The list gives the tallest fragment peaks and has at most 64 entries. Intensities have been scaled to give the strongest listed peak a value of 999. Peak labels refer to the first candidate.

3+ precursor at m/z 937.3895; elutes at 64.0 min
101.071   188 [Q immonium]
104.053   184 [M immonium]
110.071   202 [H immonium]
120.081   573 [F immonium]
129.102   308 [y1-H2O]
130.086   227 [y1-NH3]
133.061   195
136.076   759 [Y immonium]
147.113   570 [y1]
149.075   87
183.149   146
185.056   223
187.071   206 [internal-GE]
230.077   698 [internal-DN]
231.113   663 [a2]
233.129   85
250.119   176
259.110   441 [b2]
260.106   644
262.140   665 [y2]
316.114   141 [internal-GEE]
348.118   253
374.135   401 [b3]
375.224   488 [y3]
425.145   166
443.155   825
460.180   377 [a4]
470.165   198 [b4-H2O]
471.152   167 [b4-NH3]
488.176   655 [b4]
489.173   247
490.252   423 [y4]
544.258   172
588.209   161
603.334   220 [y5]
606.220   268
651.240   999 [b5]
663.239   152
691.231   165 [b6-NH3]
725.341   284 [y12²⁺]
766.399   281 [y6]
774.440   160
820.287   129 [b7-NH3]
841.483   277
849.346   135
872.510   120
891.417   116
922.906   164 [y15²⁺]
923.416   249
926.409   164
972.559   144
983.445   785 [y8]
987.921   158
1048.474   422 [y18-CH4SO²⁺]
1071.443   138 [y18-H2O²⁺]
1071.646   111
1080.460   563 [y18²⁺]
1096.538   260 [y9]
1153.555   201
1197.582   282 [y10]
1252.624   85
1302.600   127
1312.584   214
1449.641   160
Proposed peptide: (-17.03)-QFDNYGEEFTM(+15.99)HDTIGC(+57.02)YLDIDK
Certainty: 99%
Modifications: cyclisation to pyroglutamate on the N-terminus, oxidation on M11 and carbamidomethylation on C17 | Intensity explained: 68% | Measured neutral mass: 2809.147 Da | Order not shown by the fragments: Q1-F2, G6-E8, F9-M11, H12-D13, G16-C17

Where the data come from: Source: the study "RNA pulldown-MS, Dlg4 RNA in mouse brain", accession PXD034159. Sample: Mus musculus. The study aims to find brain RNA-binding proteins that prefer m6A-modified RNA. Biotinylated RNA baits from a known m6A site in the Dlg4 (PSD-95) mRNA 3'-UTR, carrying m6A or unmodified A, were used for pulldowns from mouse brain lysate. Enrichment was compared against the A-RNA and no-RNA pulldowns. Sample details: material: brain lysate; extract: RNA pulldown eluate (biotin elution). Enzymatic digestion was performed using trypsin. Data were collected on Q Exactive HF.